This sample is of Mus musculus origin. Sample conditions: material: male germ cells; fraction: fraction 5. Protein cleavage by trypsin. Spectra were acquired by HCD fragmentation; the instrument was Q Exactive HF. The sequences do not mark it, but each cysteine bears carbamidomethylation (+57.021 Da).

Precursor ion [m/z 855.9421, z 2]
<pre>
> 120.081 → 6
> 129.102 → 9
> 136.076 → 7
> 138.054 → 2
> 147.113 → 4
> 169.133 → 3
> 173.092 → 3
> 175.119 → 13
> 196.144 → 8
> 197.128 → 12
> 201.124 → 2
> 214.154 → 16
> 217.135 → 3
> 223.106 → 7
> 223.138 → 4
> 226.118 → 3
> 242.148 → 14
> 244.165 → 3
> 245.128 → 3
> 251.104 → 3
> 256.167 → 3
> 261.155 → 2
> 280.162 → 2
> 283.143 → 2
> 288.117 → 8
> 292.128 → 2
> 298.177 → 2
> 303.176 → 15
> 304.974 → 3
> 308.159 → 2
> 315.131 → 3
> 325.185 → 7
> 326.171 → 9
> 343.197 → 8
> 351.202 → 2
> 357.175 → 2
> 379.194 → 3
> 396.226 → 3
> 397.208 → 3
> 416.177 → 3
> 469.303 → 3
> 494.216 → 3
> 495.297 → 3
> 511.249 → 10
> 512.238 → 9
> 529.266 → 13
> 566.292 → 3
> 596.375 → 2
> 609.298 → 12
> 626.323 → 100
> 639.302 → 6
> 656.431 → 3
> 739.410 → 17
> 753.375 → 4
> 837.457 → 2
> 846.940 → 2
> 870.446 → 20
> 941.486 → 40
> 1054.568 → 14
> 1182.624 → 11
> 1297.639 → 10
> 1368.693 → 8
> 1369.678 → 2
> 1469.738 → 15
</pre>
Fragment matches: 175.119 = y1 | 303.176 = y2 | 626.323 = y5 | 739.410 = y6 | 870.446 = y7 | 941.486 = y8 | 1054.568 = y9 | 1297.639 = y11 | 1368.693 = y12 | 1469.738 = y13 | 242.148 = b2 | 343.197 = b3 | 529.266 = b5 | 1182.624 = b11 | 609.298 = y5-NH3 | 325.185 = b3-H2O | 326.171 = b3-NH3 | 396.226 = b4-H2O | 397.208 = b4-NH3 | 511.249 = b5-H2O | 512.238 = b5-NH3 | 639.302 = b6-H2O | 753.375 = b7-NH3 | 214.154 = a2 | 846.940 = prec-H2O^2 | 173.092 = TA internal | 288.117 = TAD internal | 315.131 = ADQ internal | 357.175 = DQI internal | 416.177 = TADQ internal
Suggested sequence: QLTADQIAMLPPEQR
Conf.: confident, 99%
Mods: none | Formula: C73H123N21O24S | Precursor mass error: -4.3 ppm | Matched intensity: 76% | Backbone bonds with an ion: 12 of 14